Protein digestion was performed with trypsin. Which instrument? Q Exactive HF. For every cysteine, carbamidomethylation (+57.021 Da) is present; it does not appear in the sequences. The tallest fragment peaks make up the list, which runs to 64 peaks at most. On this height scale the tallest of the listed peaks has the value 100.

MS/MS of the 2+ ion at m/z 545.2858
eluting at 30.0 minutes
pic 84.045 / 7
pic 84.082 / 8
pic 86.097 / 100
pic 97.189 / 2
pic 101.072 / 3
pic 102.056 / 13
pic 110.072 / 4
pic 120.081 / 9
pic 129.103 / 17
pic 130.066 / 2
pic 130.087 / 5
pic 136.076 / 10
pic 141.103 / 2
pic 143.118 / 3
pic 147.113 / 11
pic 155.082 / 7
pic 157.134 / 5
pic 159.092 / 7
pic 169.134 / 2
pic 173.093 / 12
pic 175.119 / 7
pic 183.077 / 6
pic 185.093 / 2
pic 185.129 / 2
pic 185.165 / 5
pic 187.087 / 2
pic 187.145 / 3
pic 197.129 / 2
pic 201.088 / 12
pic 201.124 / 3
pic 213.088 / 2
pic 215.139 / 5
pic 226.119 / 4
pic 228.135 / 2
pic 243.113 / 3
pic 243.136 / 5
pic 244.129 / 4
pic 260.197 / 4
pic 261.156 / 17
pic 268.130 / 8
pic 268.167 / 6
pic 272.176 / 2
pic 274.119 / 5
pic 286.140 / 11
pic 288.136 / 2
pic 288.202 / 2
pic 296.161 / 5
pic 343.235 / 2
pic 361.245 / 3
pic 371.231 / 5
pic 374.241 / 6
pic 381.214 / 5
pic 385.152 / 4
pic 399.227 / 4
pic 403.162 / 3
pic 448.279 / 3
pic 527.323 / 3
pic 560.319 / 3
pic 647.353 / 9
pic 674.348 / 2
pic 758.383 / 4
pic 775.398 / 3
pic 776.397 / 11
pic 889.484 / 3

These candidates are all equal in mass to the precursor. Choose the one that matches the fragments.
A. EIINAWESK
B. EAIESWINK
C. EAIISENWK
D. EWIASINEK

Answer: B (EAIESWINK). Matched b and y ion counts: 2 for A, 8 for B, 4 for C and 1 for D.

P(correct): 0.99
Annotation:
147.11: y1
261.16: y2
374.24: y3
560.32: y4
647.35: y5
776.40: y6
889.48: y7
201.09: b2
129.10: y1-H2O
130.09: y1-NH3
244.13: y2-NH3
758.38: y6-H2O
183.08: b2-H2O
296.16: b3-H2O
102.06: a1
173.09: a2
157.13: int. AI-CO
185.13: int. AI
215.14: int. IE-CO
228.14: int. IN
243.14: int. IE
274.12: int. SW
385.15: int. ESW-H2O
403.16: int. ESW
84.05: imm. E-H2O
84.08: imm. K-NH3
86.10: imm. L/I
159.09: imm. W